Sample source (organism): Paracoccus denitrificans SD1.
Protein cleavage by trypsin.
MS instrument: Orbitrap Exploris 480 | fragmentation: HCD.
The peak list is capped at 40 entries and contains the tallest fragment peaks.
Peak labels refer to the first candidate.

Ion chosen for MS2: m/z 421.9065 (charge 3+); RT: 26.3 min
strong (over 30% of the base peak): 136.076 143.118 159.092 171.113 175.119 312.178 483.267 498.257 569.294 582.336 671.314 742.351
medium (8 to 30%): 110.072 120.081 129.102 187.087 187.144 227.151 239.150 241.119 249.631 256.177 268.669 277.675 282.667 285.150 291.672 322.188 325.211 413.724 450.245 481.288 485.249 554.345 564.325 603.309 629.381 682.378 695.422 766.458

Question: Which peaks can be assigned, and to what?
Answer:
110.072	H immonium
120.081	b2-NH3^2+
159.092	W immonium
175.119	y1
239.150	b2-NH3
241.119	y3-NH3^2+
249.631	y3^2+
256.177	b2
282.667	b5-H2O^2+
285.150	y4^2+
291.672	b5^2+
312.178	y2
481.288	b4
483.267	internal RPQT
498.257	y3
564.325	b5-H2O
569.294	y4
582.336	b5
682.378	y5
695.422	b6
766.458	b7

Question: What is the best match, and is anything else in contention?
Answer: VRPQTLAWHR
Match confidence: 99%

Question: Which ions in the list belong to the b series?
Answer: b2, b4, b5, b6 and b7.

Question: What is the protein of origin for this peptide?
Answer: Biotin transporter (Pden_5033, A1BC49), residues 172 to 181.